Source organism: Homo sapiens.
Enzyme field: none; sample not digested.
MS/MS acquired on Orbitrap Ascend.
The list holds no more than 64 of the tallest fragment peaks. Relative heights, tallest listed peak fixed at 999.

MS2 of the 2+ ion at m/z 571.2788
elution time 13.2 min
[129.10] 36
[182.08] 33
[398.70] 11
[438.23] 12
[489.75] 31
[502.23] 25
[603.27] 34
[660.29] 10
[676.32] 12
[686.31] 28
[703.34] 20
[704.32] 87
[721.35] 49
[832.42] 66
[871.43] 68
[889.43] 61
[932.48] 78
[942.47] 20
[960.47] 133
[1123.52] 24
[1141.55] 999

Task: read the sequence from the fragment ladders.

Precursor at m/z 571.2788 and 2+, hence neutral mass 1140.543 Da.

b series, read from the N-terminus, starting from a proton (1.007):
b 502.23: +501.22 = an open gap
b 603.27: +101.04 = T
b 704.32: +101.05 = T
b 832.42: +128.10 = K
b 889.43: +57.01 = G
b 960.47: +71.04 = A
Gap from the last b ion to MH+ - H2O: 163.07 = Y

The steps fix <501.22>TTKGAY, where a mass stands for residues that they leave open.

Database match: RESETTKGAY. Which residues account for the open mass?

501.22: RESE, 501.218 by calculation
Calculated mass 1140.541 Da; observed 1140.543 Da.

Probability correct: 0.99
Fragment annotation:
y1: 182.08
y4: 438.23
b4: 502.23
b5: 603.27
b6: 704.32
b7: 832.42
b8: 889.43
b9: 960.47
b6-18: 686.31
b8-18: 871.43
b9-18: 942.47
a6: 676.32
a9: 932.48
precursor: 1141.55